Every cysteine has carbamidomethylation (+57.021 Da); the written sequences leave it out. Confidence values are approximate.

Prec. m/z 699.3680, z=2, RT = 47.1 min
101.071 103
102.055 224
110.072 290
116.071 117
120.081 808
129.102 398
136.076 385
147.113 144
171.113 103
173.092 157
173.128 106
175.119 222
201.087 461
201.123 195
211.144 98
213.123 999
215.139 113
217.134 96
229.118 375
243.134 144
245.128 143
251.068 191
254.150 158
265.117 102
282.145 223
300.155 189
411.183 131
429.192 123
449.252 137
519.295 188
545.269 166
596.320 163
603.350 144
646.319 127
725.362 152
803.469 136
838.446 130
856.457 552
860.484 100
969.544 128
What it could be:
1) EAVELPLTHFEL, confident
Mods: none
Error: -1.7 ppm
Share of listed intensity explained: 57%
Bond coverage: 6 of 11
Neutral mass: 1396.721 Da
Termini: one end was not made by the enzyme
Order not shown by the fragments: E1-A2, P6-L7, H9-L12
Identified fragments:
120.081	F immonium
856.457	y7
201.087	b2
229.118	internal-VE
110.072	H immonium
102.055	a1
282.145	b3-H2O
201.123	internal-VE-CO
300.155	b3
545.269	y4
596.320	internal-PLTHF
173.092	a2
725.362	internal-PLTHFE
243.134	y2-H2O
449.252	internal-PLTH
411.183	b4-H2O
838.446	y7-H2O
969.544	y8
646.319	y5
215.139	internal-LT
171.113	internal-AV
211.144	internal-LP

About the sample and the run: The biological source of the sample is Pocillopora acuta. Experimental condition: material: whole larvae (pool of 10); time: planula larva. Protein cleavage by trypsin. These are HCD spectra acquired on Q Exactive HF.